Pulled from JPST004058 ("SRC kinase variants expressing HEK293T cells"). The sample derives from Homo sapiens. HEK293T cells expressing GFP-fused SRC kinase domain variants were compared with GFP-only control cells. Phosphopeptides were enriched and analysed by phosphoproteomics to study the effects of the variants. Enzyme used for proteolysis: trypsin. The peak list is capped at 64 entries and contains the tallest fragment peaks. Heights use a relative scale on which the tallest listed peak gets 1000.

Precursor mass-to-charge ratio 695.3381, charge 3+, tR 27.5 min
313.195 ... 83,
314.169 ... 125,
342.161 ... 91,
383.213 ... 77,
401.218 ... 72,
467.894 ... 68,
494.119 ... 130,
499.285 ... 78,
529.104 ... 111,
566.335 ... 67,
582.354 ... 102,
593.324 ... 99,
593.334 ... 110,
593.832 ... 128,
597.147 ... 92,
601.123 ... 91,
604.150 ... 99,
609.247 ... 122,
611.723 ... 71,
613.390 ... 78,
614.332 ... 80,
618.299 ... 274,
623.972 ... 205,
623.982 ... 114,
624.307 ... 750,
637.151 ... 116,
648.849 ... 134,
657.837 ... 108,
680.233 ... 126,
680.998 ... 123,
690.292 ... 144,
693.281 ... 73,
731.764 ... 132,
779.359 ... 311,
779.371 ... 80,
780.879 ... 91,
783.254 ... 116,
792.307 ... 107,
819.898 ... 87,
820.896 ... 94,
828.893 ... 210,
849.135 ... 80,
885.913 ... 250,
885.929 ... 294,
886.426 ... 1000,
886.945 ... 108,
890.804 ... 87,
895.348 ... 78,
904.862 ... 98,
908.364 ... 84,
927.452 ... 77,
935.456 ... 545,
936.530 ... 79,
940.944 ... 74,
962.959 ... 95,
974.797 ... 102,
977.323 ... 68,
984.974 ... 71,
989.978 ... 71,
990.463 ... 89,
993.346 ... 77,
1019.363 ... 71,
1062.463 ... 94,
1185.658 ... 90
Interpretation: DVVNVY(ph)EPQLQHHVAQK (confidence 90%)
Molecular formula: C89H139N26O30P
Share of listed intensity explained: 20%
Cleavages seen: 6 of 16
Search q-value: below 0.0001
Source protein: UDP-N-acetylhexosamine pyrophosphorylase (UAP1, Q16222)
Position in protein: 340-356
Protein's organism: Homo sapiens
Precursor neutral mass: 2082.992 Da
Residues the ladder does not order: Y6-E7, P8-K17
What each peak is:
313.195 ... 83 [none],
314.169 ... 125 [b3],
342.161 ... 91 [none],
383.213 ... 77 [none],
401.218 ... 72 [none],
467.894 ... 68 [none],
494.119 ... 130 [none],
499.285 ... 78 [none],
529.104 ... 111 [none],
566.335 ... 67 [none],
582.354 ... 102 [none],
593.324 ... 99 [y10++],
593.334 ... 110 [none],
593.832 ... 128 [none],
597.147 ... 92 [none],
601.123 ... 91 [none],
604.150 ... 99 [none],
609.247 ... 122 [none],
611.723 ... 71 [none],
613.390 ... 78 [none],
614.332 ... 80 [none],
618.299 ... 274 [none],
623.972 ... 205 [y15+++],
623.982 ... 114 [none],
624.307 ... 750 [none],
637.151 ... 116 [none],
648.849 ... 134 [none],
657.837 ... 108 [none],
680.233 ... 126 [none],
680.998 ... 123 [none],
690.292 ... 144 [none],
693.281 ... 73 [none],
731.764 ... 132 [none],
779.359 ... 311 [y12++],
779.371 ... 80 [none],
780.879 ... 91 [none],
783.254 ... 116 [none],
792.307 ... 107 [none],
819.898 ... 87 [none],
820.896 ... 94 [none],
828.893 ... 210 [y13++],
849.135 ... 80 [none],
885.913 ... 250 [y14++],
885.929 ... 294 [none],
886.426 ... 1000 [none],
886.945 ... 108 [none],
890.804 ... 87 [none],
895.348 ... 78 [none],
904.862 ... 98 [none],
908.364 ... 84 [none],
927.452 ... 77 [none],
935.456 ... 545 [y15++],
936.530 ... 79 [none],
940.944 ... 74 [none],
962.959 ... 95 [none],
974.797 ... 102 [none],
977.323 ... 68 [none],
984.974 ... 71 [y16++],
989.978 ... 71 [none],
990.463 ... 89 [none],
993.346 ... 77 [none],
1019.363 ... 71 [none],
1062.463 ... 94 [none],
1185.658 ... 90 [none]